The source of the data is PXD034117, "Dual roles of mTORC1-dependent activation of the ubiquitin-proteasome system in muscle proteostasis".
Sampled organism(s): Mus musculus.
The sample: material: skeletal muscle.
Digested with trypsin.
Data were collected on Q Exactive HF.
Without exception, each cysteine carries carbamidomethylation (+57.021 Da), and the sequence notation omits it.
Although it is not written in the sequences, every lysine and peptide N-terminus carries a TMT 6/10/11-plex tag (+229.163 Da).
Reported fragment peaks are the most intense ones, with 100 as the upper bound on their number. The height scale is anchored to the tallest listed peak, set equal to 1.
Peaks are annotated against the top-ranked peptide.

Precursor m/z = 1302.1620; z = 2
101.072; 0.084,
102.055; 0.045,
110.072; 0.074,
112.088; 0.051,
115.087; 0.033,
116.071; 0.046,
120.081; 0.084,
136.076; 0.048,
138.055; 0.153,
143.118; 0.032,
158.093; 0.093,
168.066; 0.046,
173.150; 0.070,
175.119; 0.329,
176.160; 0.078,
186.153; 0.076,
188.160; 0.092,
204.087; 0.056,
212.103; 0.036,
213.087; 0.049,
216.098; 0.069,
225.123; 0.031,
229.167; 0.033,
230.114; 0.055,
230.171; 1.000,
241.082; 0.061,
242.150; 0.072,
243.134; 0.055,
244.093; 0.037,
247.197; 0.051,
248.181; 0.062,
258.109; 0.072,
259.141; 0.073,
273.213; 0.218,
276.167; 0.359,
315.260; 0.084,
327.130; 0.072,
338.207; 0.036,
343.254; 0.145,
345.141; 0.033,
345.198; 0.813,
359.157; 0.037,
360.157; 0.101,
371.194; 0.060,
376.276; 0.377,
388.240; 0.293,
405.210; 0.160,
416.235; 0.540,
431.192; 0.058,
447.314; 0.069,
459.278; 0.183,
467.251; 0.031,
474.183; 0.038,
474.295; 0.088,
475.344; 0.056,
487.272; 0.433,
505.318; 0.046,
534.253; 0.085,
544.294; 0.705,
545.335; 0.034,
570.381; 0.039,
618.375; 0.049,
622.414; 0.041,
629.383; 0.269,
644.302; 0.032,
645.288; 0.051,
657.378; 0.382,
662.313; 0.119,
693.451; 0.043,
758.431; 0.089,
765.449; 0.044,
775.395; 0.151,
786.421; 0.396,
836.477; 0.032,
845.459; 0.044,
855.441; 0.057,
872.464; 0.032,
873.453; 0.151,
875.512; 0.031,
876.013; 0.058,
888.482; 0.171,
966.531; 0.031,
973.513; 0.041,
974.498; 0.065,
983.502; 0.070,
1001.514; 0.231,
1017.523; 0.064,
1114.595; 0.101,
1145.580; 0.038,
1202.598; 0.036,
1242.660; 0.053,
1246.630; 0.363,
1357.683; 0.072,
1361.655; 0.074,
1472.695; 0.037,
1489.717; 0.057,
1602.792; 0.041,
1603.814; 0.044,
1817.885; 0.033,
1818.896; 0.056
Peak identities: y1 +R 175.119, y2 +T 276.167, y3 +E 405.210, y4 +E 534.253, y5 +Q 662.313, y6 +L 775.395, y7 +L 888.482, y8 +E 1017.523, y9 +Q 1145.580, y10 +T 1246.630, y11 +D 1361.655, y12 +Q 1489.717, y13 +L 1602.792, y15 +SQ 1817.885, b1 +D 345.198, b2 +A 416.235, b3 +A 487.272, b4 +G 544.294, b5 +L 657.378, b6 +E 786.421, b7 +S 873.453, b8 +Q 1001.514, b9 +L 1114.595, b10 +Q 1242.660, b11 +D 1357.683, y1-NH3 158.093, y2-NH3 259.141, y5-H2O 644.302, y5-NH3 645.288, y12-NH3 1472.695, b7-H2O 855.441, b8-H2O 983.502, a2 388.240, a3 459.278, a5 629.383, a6 758.431, a7 845.459, a8 973.513, int TQ-H2O 212.103, int SQ 216.098, int LE-H2O 225.123, int TQ 230.114, int QL 242.150, int LE 243.134, int QD 244.093, int QE 258.109, int ESQ-H2O 327.130, int ESQ 345.141, int TQE 359.157, int QEL 371.194, int DTQE 474.183, Imm-Q 101.072, Imm-E 102.055, Imm-R-NH3 112.088, whole tag 230.171, y15 isotope 1818.896
What it could be:
  DAAGLESQLQDTQELLQEETR (prob. 99%)
Theoretical neutral mass: 2602.2925 Da
Mass error: +6.5 ppm